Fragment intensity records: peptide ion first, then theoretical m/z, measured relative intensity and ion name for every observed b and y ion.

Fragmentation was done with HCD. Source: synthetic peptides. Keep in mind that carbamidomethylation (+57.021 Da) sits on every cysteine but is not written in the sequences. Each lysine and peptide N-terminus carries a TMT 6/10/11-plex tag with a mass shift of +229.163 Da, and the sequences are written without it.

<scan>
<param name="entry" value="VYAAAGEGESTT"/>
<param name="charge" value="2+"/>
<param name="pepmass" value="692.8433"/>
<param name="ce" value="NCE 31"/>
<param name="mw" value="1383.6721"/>
<MZ>120.066 221.113 308.145 329.239 492.302 494.209 563.339 634.376 680.273 705.413 762.435 891.477 948.499 1077.541 1164.573</MZ>
<i>8.0 24.0 6.0 19.0 16.0 1.0 34.0 82.0 2.0 100.0 63.0 84.0 41.0 61.0 21.0</i>
<assignment>"y1" "y2" "y3" "b1" "b2" "y5" "b3" "b4" "y7" "b5" "b6" "b7" "b8" "b9" "b10"</assignment>
</scan>

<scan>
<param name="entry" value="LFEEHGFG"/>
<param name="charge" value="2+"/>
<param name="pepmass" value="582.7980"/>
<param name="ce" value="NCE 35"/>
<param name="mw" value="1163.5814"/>
<MZ>223.108 280.129 343.254 417.188 443.237 471.748 490.323 545.282 546.231 619.365 748.408 885.467 942.488</MZ>
<i>4.0 2.0 13.0 10.0 84.0 67.0 11.0 4.0 2.0 38.0 100.0 3.0 2.0</i>
<assignment>"y2" "y3" "b1" "y4" "b5²⁺" "b6²⁺" "b2" "b7²⁺" "y5" "b3" "b4" "b5" "b6"</assignment>
</scan>

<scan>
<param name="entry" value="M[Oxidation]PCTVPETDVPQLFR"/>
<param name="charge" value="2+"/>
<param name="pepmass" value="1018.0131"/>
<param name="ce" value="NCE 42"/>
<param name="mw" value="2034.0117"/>
<MZ>175.119 322.187 377.206 435.271 563.330 634.289 660.383 735.337 759.451 834.405 874.478 975.526 1104.568 1201.621 1300.690 1401.737 1658.821</MZ>
<i>32.0 10.0 24.0 6.0 3.0 1.0 37.0 4.0 100.0 4.0 5.0 8.0 2.0 22.0 4.0 3.0 4.0</i>
<assignment>"y1" "y2" "b1" "y3" "y4" "b3" "y5" "b4" "y6" "b5" "y7" "y8" "y9" "y10" "y11" "y12" "y14"</assignment>
</scan>

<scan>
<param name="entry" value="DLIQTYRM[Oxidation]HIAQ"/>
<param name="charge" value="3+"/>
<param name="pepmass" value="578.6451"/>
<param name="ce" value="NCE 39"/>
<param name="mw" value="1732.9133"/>
<MZ>147.076 218.114 345.197 458.281 468.257 560.322 571.365 633.839 699.424 702.369 758.911 800.472 963.535 1119.636 1266.671</MZ>
<i>87.5 51.4 61.1 100.0 1.4 73.6 59.7 27.8 18.1 56.9 1.4 6.9 4.2 1.4 1.4</i>
<assignment>"y1" "y2" "b1" "b2" "y4" "b7²⁺" "b3" "b8²⁺" "b4" "b9²⁺" "b10²⁺" "b5" "b6" "b7" "b8"</assignment>
</scan>

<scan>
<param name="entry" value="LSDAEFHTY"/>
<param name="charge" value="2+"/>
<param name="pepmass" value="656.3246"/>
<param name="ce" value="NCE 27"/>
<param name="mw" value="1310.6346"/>
<MZ>182.081 283.129 343.254 420.188 515.264 545.313 565.788 567.256 616.350 745.393 767.336 892.461 1029.520</MZ>
<i>3.0 9.0 4.0 12.0 38.0 17.0 39.0 4.0 8.0 68.0 3.0 100.0 7.0</i>
<assignment>"y1" "y2" "b1" "y3" "b7²⁺" "b3" "b8²⁺" "y4" "b4" "b5" "y6" "b6" "b7"</assignment>
</scan>

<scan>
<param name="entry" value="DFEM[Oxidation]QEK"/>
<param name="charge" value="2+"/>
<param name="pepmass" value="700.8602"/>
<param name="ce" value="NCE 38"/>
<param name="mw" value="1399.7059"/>
<MZ>345.197 376.276 492.266 505.318 621.308 633.377 768.344 780.412 896.402 909.455 1025.445 1056.523</MZ>
<i>100.0 69.0 31.0 30.0 69.0 29.0 4.0 4.0 3.0 2.0 5.0 3.0</i>
<assignment>"b1" "y1" "b2" "y2" "b3" "y3" "b4" "y4" "b5" "y5" "b6" "y6"</assignment>
</scan>

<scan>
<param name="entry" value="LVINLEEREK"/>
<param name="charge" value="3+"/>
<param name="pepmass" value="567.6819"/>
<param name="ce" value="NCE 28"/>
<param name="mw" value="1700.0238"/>
<MZ>331.213 343.254 376.276 395.735 442.323 505.318 516.798 555.407 573.819 598.864 630.361 663.385 669.450 679.896 782.534 911.576 1040.619</MZ>
<i>21.0 13.0 14.0 100.0 12.0 12.0 2.0 7.0 4.0 5.0 7.0 2.0 12.0 12.0 6.0 17.0 3.0</i>
<assignment>"y3²⁺" "b1" "y1" "y4²⁺" "b2" "y2" "y6²⁺" "b3" "y7²⁺" "b8²⁺" "y8²⁺" "b9²⁺" "b4" "y9²⁺" "b5" "b6" "b7"</assignment>
</scan>

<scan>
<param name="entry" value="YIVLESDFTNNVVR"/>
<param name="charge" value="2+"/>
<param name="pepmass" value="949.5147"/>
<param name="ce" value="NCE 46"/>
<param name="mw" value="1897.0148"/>
<MZ>175.119 274.187 373.256 393.234 487.299 506.318 526.262 601.342 605.386 702.389 718.470 847.513 849.458 934.545 964.485 1049.572 1051.517 1180.559 1196.640 1293.643 1392.712</MZ>
<i>48.0 7.0 6.0 100.0 8.0 58.0 2.0 5.0 44.0 3.0 21.0 11.0 22.0 2.0 2.0 15.0 4.0 1.0 1.0 3.0 2.0</i>
<assignment>"y1" "y2" "y3" "b1" "y4" "b2" "y9²⁺" "y5" "b3" "y6" "b4" "b5" "y7" "b6" "y8" "b7" "y9" "y10" "b8" "y11" "y12"</assignment>
</scan>

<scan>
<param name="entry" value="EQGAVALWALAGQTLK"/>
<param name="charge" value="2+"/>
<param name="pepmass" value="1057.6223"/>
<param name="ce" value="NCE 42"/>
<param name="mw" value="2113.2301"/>
<MZ>359.213 376.276 487.271 489.360 544.293 590.407 615.330 714.398 718.466 775.488 785.435 846.525 898.520 959.609 1030.646 1084.599 1155.636 1216.725 1268.720 1329.809 1339.757 1400.846</MZ>
<i>76.0 88.0 38.0 34.0 53.0 25.0 100.0 74.0 5.0 21.0 86.0 17.0 49.0 9.0 10.0 11.0 12.0 5.0 3.0 2.0 2.0 2.0</i>
<assignment>"b1" "y1" "b2" "y2" "b3" "y3" "b4" "b5" "y4" "y5" "b6" "y6" "b7" "y7" "y8" "b8" "b9" "y9" "b10" "y10" "b11" "y11"</assignment>
</scan>

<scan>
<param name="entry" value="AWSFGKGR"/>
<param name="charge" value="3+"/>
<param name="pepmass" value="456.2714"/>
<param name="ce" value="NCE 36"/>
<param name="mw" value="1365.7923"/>
<MZ>175.119 232.140 301.207 323.714 397.248 440.764 487.287 533.803 568.337 574.319 596.848 646.420 721.387 778.409 880.520 1066.599</MZ>
<i>100.0 7.0 37.0 6.0 7.0 12.0 29.0 36.0 25.0 49.0 38.0 5.0 6.0 7.0 12.0 4.0</i>
<assignment>"y1" "y2" "b1" "y4²⁺" "y5²⁺" "y6²⁺" "b2" "y7²⁺" "b6²⁺" "b3" "b7²⁺" "y4" "b4" "b5" "y6" "y7"</assignment>
</scan>

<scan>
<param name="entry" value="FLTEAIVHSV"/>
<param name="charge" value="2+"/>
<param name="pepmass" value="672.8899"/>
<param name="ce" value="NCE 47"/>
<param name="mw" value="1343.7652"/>
<MZ>118.086 205.118 342.177 377.239 490.323 591.370 720.413 791.450 904.534 1003.603</MZ>
<i>2.0 4.0 11.0 49.0 33.0 28.0 100.0 78.0 12.0 1.0</i>
<assignment>"y1" "y2" "y3" "b1" "b2" "b3" "b4" "b5" "b6" "b7"</assignment>
</scan>

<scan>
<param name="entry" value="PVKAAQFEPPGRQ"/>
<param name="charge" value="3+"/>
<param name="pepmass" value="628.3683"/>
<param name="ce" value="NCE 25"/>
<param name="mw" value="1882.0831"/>
<MZ>147.076 277.656 392.278 427.797 457.252 463.315 527.345 554.305 600.879 665.400 683.347 713.927 729.407 830.416 958.474 1100.548</MZ>
<i>3.0 3.0 5.0 8.0 2.0 17.0 22.0 52.0 14.0 100.0 4.0 3.0 2.0 5.0 3.0 2.0</i>
<assignment>"y1" "y5²⁺" "b3²⁺" "b4²⁺" "y4" "b5²⁺" "b6²⁺" "y5" "b7²⁺" "b8²⁺" "y6" "b9²⁺" "y11²⁺" "y7" "y8" "y10"</assignment>
</scan>